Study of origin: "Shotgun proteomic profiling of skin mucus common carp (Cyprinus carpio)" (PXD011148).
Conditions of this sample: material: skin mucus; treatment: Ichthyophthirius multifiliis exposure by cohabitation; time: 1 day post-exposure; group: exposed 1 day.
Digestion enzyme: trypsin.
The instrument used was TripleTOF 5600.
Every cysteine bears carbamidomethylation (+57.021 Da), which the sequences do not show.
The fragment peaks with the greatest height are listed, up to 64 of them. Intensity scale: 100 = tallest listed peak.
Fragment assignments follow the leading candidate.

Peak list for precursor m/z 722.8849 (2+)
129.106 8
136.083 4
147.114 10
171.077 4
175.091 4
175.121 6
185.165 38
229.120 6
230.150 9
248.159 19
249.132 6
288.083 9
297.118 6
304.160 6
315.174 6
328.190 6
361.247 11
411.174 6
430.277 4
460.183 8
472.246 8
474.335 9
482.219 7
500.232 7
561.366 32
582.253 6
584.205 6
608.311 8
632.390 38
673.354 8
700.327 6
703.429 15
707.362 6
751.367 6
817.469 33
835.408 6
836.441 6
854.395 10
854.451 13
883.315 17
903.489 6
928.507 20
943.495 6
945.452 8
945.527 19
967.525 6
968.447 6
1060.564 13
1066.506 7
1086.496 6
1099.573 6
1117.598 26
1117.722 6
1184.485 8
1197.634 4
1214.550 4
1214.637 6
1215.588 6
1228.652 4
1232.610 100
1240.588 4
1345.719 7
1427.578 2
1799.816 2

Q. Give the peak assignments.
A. 147.114 -> y_1; 248.159 -> y_2; 361.247 -> y_3; 474.335 -> y_4; 561.366 -> y_5; 632.390 -> y_6; 703.429 -> y_7; 817.469 -> y_8; 945.527 -> y_9; 1060.564 -> y_10; 1117.598 -> y_11; 1232.610 -> y_12; 1345.719 -> y_13; 673.354 -> y_13(2+); 328.190 -> b_3; 500.232 -> b_5; 1197.634 -> b_12; 230.150 -> y_2-H2O; 928.507 -> y_9-NH3; 1099.573 -> y_11-H2O; 1215.588 -> y_12-NH3; 482.219 -> b_5-H2O; 1066.506 -> b_11-H2O; 185.165 -> a_2; 229.120 -> int(LD); 288.083 -> int(DGD)

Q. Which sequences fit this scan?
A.
- VLDGDQNAASLLTK, probability 0.99

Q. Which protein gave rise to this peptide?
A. Inositol polyphosphate 1-phosphatase (A0A8C1Y585), residues 139 to 152 (not unique: other genes encoding it, 4).

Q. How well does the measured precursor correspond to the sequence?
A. By calculation the m/z is 722.8857, which means an error of -1.2 ppm.

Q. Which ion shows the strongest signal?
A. m/z 1232.610 is identified as y_12, representing the last 12 residues (DGDQNAASLLTK), charge 1+.